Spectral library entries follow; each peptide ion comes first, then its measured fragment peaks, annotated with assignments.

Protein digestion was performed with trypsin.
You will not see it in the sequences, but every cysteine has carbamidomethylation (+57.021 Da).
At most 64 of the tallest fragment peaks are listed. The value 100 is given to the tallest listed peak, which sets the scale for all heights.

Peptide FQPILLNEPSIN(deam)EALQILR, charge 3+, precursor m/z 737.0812
161.12 : 3.0
165.10 : 20.2
173.09 : 3.5
173.13 : 6.3
175.12 : 12.9 <y1>
177.11 : 42.2
183.15 : 12.9
185.13 : 5.3
201.12 : 4.6
205.11 : 6.7
211.14 : 8.5
221.14 : 3.7
226.12 : 4.9
228.13 : 4.3
229.12 : 5.4
244.17 : 13.4
254.21 : 15.7
259.11 : 6.3 <b2-NH3>
276.13 : 28.8 <b2>
310.05 : 4.9
315.20 : 6.3
323.39 : 4.5
324.23 : 19.7 <int. PIL>
326.46 : 4.0
407.78 : 4.4
433.06 : 4.5
454.23 : 6.1 <int. LNEP>
509.24 : 6.4
527.24 : 8.4
529.34 : 27.5 <y4>
578.80 : 4.8
614.31 : 5.7
622.32 : 10.2
642.43 : 33.7 <y5>
663.30 : 5.1
713.46 : 33.3 <y6>
732.41 : 9.5
746.90 : 6.2
762.38 : 6.5
789.43 : 100.0
815.43 : 6.7
842.51 : 22.9 <y7>
902.51 : 6.1
956.55 : 20.2
957.54 : 46.9 <y8>
989.48 : 41.3
990.46 : 13.3
1004.51 : 6.7
1070.64 : 6.8 <y9>
1086.52 : 11.4
1157.66 : 7.1 <y10>
1203.65 : 23.3
1254.71 : 22.2 <y11>
1256.71 : 10.8
1270.64 : 10.6
1327.65 : 7.2
1570.51 : 6.7
1794.76 : 6.6
Est. probability: 98%